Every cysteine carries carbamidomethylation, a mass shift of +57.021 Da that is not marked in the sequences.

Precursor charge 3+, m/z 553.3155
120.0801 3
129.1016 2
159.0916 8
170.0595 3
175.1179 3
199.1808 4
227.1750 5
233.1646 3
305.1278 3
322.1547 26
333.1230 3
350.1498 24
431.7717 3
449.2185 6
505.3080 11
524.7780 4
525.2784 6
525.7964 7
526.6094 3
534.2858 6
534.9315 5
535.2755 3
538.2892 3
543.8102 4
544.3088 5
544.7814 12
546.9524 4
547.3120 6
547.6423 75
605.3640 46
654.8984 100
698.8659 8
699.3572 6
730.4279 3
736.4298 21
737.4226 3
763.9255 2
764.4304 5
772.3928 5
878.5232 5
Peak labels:
- y1 +R, 175.1179
- y7++, 431.7717
- y8++ +F, 505.3080
- y10++ +TV, 605.3640
- y11++ +V, 654.8984
- y12++ +Y, 736.4298
- b2 +WY, 350.1498
- b3 +V, 449.2185
- a2, 322.1547
- precursor-H2O+++, 547.3120
- precursor-NH3+++, 547.6423
- immonium F, 120.0801
- immonium W, 159.0916
Leading candidate: WYVTVFPLRALHR
Assignment confidence: 99%
Molecular formula: C81H120N22O16
Calculated mass: 1656.9253 Da
Mass error: -0.4 ppm
Matched intensity: 73%
Neutral mass: 1656.925 Da

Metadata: Experimental condition: run type: standard. Dissociation method: HCD. The peptides are synthetic standards.